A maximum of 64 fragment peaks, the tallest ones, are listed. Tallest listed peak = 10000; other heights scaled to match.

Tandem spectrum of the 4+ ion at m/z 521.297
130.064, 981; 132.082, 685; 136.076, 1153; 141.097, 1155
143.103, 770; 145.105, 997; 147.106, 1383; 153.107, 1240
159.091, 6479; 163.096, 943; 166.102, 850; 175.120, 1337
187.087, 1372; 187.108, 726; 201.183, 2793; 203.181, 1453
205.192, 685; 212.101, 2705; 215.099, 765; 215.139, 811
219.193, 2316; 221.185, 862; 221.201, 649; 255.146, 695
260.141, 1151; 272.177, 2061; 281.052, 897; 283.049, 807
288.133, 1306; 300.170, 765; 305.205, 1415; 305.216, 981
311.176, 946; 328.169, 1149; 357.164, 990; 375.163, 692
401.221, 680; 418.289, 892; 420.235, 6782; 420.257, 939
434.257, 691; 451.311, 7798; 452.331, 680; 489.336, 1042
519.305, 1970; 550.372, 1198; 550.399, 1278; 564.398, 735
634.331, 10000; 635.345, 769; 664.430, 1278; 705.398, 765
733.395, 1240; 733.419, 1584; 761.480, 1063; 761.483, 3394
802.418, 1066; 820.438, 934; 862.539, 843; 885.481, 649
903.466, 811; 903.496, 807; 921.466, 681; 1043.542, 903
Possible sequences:
1. [iTRAQ8plex]-DVDVSTWITPNVK[iTRAQ8plex] - near certain
Modified residues: an iTRAQ 8-plex tag on the N-terminus and an iTRAQ 8-plex tag on K13
Chemical formula: C80[13C]14H152N22[15N]2O28
Calculated mass: 2081.1618 Da
Explained intensity: 52%
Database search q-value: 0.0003
Protein's organism: Thermococcus eurythermalis
Precursor neutral mass: 2081.159 Da
Order taken from the database: W7-I8, N11-V12
Fragment ions: 159.091 is immonium W, 187.108 is internal-VS, 212.101 is internal-PN, 215.099 is internal-VD, 215.139 is internal-IT, 288.133 is internal-TW, 300.170 is internal-WI, 375.163 is internal-STW, 420.235 is b1, 451.311 is y1, 519.305 is b2, 634.331 is b3, 664.430 is y3, 733.395 is b4, 761.483 is y4, 802.418 is b5-H2O, 820.438 is b5, 862.539 is y5, 903.466 is b6-H2O, 921.466 is b6

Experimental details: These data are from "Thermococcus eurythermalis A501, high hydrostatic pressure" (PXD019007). The origin of the sample is Thermococcus eurythermalis. Sample conditions: strain: A501; material: cells; medium: Thermococcales rich medium; genome: CP008887-CP008888. Enzymatic digestion was performed using trypsin. The instrument was TripleTOF 5600.